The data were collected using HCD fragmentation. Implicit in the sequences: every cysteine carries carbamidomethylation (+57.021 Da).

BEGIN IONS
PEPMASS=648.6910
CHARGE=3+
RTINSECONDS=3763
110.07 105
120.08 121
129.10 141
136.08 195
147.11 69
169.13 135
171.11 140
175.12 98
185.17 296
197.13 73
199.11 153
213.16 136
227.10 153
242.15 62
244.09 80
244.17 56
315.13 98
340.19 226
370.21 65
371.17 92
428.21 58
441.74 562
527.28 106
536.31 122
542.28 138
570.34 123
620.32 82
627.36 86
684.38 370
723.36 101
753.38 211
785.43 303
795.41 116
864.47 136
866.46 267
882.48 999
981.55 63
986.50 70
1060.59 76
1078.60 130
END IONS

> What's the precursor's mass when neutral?
Multiplying (m/z − 1.00728) by 3 gives a neutral mass of 1943.051 Da.

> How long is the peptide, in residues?
A total of 21 residues.

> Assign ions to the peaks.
{"y1 +R": 175.12, "y6": 570.34, "y7 +G": 627.36, "y8 +G": 684.38, "y9 +T": 785.43, "y10 +P": 882.48, "y10++": 441.74, "y11 +V": 981.55, "y12 +P": 1078.60, "b2 +IV": 213.16, "b6": 527.28, "b8 +PE": 753.38, "b9 +L": 866.46, "y10-H2O": 864.47, "y12-H2O": 1060.59, "a2": 185.17, "int(PV-CO)": 169.13, "int(AV)": 171.11, "int(PV)": 197.13, "int(PT)": 199.11, "int(PE)": 227.10, "int(N(deam)GA)": 244.09, "int(N(deam)GAA)": 315.13, "int(PEL)": 340.19, "int(PELPV)": 536.31}

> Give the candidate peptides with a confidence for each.
  IVN(deam)GAAPELPVPTGGPAVGAR: 0.99

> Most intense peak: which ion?
The ion at m/z 882.48 is y10, corresponding to the last 10 residues (PTGGPAVGAR), charge 1+.

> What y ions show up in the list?
y1, y6, y7, y8, y9, y10, y11 and y12.